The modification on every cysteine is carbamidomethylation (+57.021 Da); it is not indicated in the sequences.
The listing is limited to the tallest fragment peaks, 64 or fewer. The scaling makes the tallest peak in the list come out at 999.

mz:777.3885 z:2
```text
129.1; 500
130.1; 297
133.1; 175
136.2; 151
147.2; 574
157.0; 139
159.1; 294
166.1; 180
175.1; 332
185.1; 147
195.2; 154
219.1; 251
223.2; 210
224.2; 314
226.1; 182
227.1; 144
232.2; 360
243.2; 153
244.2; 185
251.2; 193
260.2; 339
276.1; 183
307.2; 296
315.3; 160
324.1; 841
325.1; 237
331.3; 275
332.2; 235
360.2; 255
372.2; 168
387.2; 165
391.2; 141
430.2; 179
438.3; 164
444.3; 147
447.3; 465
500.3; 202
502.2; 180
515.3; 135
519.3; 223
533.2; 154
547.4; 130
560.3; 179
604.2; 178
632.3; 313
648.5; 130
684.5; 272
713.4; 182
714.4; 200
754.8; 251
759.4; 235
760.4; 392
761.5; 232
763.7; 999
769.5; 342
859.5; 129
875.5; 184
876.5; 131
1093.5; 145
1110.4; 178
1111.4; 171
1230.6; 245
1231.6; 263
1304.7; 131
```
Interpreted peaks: 129.1: y(1)-H2O; 147.2: y(1); 243.2: y(2)-NH3; 260.2: y(2); 324.1: b(2); 331.3: y(3); 430.2: y(8)^2; 438.3: b(3); 444.3: y(4); 684.5: y(12)^2; 859.5: y(8); 1093.5: b(9)-NH3; 1110.4: b(9); 1230.6: y(11)
Best hit: WHNQETGEQIAIK
Confidence: confident, 99%
Other candidates: none found
Modifications: none | Molecular formula: C68H104N20O22 | Monoisotopic mass: 1552.7634 Da | Precursor mass error: -0.6 ppm | Explained intensity: 26% | Cleavages seen: 8 of 12 | Protein match: Inhibitor of nuclear factor kappa-B kinase subunit beta (IKBKB, O14920) | Protein positions: 32-44 | Protein's organism: Homo sapiens | Measured neutral mass: 1552.762 Da

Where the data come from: The origin of the sample is Homo sapiens. The peptides come from proteins digested with trypsin. Source instrument: Orbitrap Fusion Lumos. MS2 resolution: low (0.5 m/z tolerance).